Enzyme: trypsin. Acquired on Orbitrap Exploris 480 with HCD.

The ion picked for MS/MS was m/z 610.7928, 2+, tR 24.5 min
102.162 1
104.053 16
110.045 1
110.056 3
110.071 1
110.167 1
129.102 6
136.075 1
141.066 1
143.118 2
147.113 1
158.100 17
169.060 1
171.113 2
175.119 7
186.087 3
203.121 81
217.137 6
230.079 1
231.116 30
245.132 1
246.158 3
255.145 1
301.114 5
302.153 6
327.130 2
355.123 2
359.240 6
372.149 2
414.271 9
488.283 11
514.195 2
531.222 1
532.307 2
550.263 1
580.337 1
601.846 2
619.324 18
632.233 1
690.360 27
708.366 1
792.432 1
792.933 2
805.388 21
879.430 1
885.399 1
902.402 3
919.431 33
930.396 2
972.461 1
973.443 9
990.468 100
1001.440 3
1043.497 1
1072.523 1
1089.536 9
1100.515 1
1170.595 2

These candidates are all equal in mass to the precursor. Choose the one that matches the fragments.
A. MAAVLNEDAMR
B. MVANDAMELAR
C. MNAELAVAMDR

Final answer: B, MVANDAMELAR. A count of matched b and y ions gives 2 for A, 13 for B and 2 for C.

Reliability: very strong
What each peak is: 104.053 immonium M, 143.118 internal-VA-CO, 171.113 internal-VA, 175.119 y(1), 186.087 internal-AN, 203.121 a(2), 230.079 internal-ND, 231.116 b(2), 246.158 y(2), 301.114 internal-AND, 302.153 b(3), 359.240 y(3), 372.149 internal-ANDA, 488.283 y(4), 514.195 b(5)-NH3, 531.222 b(5), 619.324 y(5), 690.360 y(6), 805.388 y(7), 902.402 y(8)-NH3, 919.431 y(8), 972.461 y(9)-H2O, 973.443 y(9)-NH3, 990.468 y(9), 1089.536 y(10)